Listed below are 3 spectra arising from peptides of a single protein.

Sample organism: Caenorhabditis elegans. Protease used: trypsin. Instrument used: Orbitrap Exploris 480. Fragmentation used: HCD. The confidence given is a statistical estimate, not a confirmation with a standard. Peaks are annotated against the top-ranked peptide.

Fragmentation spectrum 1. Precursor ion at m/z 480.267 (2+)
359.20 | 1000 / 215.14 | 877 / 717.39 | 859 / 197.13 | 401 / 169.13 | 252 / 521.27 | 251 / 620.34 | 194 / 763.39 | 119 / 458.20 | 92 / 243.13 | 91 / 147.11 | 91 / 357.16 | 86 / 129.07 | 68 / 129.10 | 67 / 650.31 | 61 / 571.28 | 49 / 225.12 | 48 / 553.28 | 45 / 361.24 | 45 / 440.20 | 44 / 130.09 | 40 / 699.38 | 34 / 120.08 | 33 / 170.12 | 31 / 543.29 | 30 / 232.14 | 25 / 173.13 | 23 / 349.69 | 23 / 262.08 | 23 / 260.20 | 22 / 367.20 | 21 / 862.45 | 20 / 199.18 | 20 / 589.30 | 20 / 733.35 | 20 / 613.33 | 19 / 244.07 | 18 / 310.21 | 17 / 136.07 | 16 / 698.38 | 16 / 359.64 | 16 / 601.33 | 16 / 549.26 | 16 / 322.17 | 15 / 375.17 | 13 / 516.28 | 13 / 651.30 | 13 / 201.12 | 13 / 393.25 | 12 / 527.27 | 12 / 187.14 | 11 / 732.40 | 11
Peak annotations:
129.10,y1-H2O
130.09,y1-NH3
147.11,y1
169.13,internal PV-CO
197.13,internal PV
215.14,a2
225.12,b2-H2O
243.13,b2
244.07,internal C(cam)T-H2O
260.20,y2
262.08,internal C(cam)T
310.21,internal IPV
322.17,b3-H2O
357.16,internal PVC(cam)
359.20,y6++
361.24,y3
375.17,internal C(cam)TL
458.20,internal PVC(cam)T
521.27,y4
620.34,y5
699.38,y6-H2O
717.39,y6
Match: EIPVC(cam)TLK [99%]

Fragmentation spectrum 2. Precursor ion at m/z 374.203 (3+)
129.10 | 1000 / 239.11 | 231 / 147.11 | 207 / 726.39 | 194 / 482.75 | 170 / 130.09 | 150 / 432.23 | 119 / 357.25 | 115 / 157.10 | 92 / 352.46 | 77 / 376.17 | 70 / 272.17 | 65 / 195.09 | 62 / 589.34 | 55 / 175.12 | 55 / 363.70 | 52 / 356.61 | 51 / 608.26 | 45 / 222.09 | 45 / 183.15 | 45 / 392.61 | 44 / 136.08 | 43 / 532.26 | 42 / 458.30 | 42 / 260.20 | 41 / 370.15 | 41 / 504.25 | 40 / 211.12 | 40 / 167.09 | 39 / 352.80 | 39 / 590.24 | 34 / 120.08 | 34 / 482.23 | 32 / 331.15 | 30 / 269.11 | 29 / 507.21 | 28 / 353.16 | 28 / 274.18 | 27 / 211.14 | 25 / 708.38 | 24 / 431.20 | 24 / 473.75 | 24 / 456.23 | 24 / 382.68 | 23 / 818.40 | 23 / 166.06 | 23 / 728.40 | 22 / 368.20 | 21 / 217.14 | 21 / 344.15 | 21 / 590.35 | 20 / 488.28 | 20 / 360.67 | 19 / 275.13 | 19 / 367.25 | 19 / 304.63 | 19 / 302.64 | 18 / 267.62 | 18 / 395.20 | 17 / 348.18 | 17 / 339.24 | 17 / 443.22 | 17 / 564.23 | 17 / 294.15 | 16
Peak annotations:
129.10,a2
130.09,y1-NH3
147.11,y1
157.10,b2
183.15,internal PL-CO
211.12,internal TH-CO
211.14,internal PL
239.11,internal TH
260.20,y2
269.11,internal HM
275.13,internal HH
339.24,y3-H2O
357.25,y3
363.70,y6++
368.20,parent-H2O+++
370.15,internal HMT
376.17,internal THH
382.68,b7++
431.20,b8++
432.23,y7++
458.30,y4
473.75,y8-H2O++
482.75,y8++
507.21,internal THHM
532.26,b5
589.34,y5
708.38,y6-H2O
726.39,y6
Match: GVTHHMTPLK [99%]

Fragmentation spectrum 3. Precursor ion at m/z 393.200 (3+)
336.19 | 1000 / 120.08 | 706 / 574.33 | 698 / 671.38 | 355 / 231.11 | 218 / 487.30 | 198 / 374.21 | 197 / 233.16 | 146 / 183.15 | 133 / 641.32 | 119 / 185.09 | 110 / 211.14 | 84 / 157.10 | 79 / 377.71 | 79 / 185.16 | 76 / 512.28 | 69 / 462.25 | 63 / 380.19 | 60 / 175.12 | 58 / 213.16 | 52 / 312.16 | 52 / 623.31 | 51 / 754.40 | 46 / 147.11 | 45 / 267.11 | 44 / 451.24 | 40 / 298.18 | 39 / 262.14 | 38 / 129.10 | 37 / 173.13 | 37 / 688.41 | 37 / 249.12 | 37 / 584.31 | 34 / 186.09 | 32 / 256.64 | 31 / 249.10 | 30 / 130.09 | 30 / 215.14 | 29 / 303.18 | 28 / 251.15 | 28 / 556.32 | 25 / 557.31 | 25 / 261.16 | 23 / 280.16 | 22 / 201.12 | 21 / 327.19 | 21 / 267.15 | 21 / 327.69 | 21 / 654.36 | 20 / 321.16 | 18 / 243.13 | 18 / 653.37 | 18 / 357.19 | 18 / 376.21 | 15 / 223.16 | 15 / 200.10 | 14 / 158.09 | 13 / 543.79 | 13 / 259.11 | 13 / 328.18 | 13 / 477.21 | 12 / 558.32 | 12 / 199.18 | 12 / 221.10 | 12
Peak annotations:
120.08,imm(F)
129.10,y1-H2O
130.09,y1-NH3
147.11,y1
249.12,a2
256.64,y4++
259.11,b2-H2O
262.14,y2
312.16,y5-H2O++
321.16,y5++
377.71,y6++
380.19,internal IEH
451.24,y7++
512.28,y4
623.31,y5-H2O
641.32,y5
Match: EFFIEHIDK [99%]

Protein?
E1 ubiquitin-activating enzyme (uba-1, Q27481).

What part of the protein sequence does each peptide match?
EFFIEHIDK (271-279), GVTHHMTPLK (456-465), EIPVCTLK (677-684).

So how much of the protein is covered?
2% of the sequence (27 out of 1113 residues).